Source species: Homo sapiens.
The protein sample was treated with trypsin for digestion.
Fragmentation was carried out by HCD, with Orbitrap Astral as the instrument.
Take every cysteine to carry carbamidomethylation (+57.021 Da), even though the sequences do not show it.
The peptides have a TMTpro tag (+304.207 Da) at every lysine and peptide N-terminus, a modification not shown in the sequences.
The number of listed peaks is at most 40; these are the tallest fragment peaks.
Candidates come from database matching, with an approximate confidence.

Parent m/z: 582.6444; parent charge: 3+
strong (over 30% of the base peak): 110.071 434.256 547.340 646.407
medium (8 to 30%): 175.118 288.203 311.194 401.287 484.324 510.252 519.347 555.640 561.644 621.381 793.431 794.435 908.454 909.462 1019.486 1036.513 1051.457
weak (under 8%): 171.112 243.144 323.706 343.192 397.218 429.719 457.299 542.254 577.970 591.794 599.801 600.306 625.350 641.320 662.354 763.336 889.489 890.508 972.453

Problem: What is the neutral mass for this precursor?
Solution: 1744.911 Da, the result of (m/z minus 1.00728) times 3.

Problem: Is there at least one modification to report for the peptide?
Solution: Yes, the peptide is modified: oxidation on M9.

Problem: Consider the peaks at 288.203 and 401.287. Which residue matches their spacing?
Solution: Subtraction gives 113.084, which matches the residue mass of leucine or isoleucine (L/I) (113.084).

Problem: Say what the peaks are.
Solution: immonium H 110.07 | y1 175.12 | y2 288.20 | y5-CH4SO^2+ 311.19 | y5^2+ 343.19 | y3 401.29 | b1 434.26 | y4-CH4SO 484.32 | a2 519.35 | y9-NH3^2+ 542.25 | b2 547.34 | b8^2+ 599.80 | b8^2+ 13C 600.31 | y5-CH4SO 621.38 | b3 646.41 | y7-CH4SO 793.43 | b5 889.49 | y8-CH4SO 908.45 | y8-CH4SO 13C 909.46 | y8 972.45 | y9-CH4SO 1036.51

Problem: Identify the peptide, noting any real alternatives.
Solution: EIVQDGDHM(ox)IIR
ID confidence: 99%